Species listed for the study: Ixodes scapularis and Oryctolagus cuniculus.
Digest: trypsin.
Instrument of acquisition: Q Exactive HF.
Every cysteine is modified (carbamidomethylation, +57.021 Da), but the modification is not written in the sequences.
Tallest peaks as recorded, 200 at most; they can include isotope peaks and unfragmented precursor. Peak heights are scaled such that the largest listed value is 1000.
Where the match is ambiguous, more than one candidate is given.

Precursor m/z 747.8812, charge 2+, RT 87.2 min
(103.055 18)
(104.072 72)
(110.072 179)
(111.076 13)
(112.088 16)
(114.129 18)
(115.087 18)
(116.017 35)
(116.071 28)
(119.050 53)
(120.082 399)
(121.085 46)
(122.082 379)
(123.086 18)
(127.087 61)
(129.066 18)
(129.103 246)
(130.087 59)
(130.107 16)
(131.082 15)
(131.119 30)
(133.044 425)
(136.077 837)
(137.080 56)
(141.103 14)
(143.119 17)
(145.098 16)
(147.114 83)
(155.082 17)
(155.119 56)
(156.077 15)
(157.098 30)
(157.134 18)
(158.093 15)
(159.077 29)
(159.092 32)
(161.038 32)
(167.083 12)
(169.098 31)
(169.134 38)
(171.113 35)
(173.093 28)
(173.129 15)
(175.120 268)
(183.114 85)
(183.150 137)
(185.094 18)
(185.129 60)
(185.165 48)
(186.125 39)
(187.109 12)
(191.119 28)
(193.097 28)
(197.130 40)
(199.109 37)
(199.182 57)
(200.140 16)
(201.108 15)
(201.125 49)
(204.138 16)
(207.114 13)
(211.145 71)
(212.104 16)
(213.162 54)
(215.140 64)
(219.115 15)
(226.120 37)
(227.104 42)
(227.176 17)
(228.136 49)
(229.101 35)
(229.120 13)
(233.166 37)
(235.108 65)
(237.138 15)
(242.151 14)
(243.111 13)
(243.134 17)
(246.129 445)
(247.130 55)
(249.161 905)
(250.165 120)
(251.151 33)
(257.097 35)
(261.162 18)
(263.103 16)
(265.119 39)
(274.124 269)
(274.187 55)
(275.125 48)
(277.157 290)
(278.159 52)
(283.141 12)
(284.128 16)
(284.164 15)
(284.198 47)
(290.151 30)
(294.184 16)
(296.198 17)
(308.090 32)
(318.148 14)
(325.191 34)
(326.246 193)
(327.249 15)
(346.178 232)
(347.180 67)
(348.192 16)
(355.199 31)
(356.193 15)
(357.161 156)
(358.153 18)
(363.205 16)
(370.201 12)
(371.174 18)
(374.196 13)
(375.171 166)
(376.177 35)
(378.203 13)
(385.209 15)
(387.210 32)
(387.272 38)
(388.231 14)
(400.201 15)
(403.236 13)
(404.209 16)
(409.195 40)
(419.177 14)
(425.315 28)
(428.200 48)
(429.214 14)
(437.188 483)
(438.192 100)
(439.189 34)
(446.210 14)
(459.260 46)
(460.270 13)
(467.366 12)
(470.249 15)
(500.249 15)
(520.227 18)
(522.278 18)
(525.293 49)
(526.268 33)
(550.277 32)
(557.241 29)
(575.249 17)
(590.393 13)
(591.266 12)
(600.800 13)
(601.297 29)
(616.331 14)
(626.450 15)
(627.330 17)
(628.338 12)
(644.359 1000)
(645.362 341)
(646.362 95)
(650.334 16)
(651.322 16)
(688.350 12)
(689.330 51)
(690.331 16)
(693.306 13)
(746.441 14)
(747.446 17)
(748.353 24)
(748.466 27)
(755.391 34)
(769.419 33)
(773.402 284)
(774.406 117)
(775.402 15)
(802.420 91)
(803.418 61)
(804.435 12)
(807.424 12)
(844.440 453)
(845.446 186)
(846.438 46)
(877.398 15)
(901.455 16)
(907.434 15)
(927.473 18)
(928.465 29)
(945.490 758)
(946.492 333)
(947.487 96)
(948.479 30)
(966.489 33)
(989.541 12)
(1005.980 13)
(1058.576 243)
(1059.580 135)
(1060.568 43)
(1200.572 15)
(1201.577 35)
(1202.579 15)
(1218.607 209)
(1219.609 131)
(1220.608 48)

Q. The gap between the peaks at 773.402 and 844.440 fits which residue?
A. Difference 71.038, in line with alanine (A) (residue mass 71.037).

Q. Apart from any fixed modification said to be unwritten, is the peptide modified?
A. None.

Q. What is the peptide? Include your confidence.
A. YICLTAEPCLVR
Match probability: 99%

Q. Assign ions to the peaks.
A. 112.09 is imm(R-NH3), 133.04 is imm(C(cam)), 136.08 is imm(Y), 137.08 is imm(Y) isotope, 145.10 is TA-CO internal, 155.08 is TA-H2O internal, 158.09 is y1-NH3, 173.09 is TA internal, 175.12 is y1, 185.17 is LV-CO internal, 197.13 is LT-H2O internal, 199.11 is EP-CO internal, 213.16 is LV internal, 215.14 is LT internal, 227.10 is EP internal, 246.13 is IC-CO internal, 247.13 is IC-CO internal isotope, 249.16 is a2, 250.17 is a2 isotope, 274.12 is IC internal, 274.19 is y2, 275.13 is IC internal isotope, 277.16 is b2, 278.16 is b2 isotope, 357.16 is CLT-H2O internal, 371.17 is PCL internal, 375.17 is CLT internal, 376.18 is CLT internal isotope, 378.20 is y6-H2O++, 387.21 is ICL internal, 387.27 is y3, 409.20 is a3, 419.18 is b3-H2O, 437.19 is b3, 438.19 is b3 isotope, 446.21 is CLTA internal, 470.25 is PCLV internal, 522.28 is a4, 550.28 is b4, 600.80 is y10-H2O++, 601.30 is y10-NH3++, 627.33 is y5-NH3, 628.34 is y5-NH3 isotope, 644.36 is y5, 645.36 is y5 isotope, 646.36 is y5 2nd isotope, 651.32 is b5, 755.39 is y6-H2O, 773.40 is y6, 774.41 is y6 isotope, 844.44 is y7, 845.45 is y7 isotope, 927.47 is y8-H2O, 928.47 is y8-NH3, 945.49 is y8, 946.49 is y8 isotope, 947.49 is y8 2nd isotope, 1058.58 is y9, 1059.58 is y9 isotope, 1201.58 is y10-NH3, 1202.58 is y10-NH3 isotope, 1218.61 is y10, 1219.61 is y10 isotope, 1220.61 is y10 2nd isotope

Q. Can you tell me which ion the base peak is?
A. Ion y5 is the peak at m/z 644.359: the last 5 residues (PCLVR), charge 1+.

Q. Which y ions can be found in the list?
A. y1, y2, y3, y5, y6, y7, y8, y9 and y10.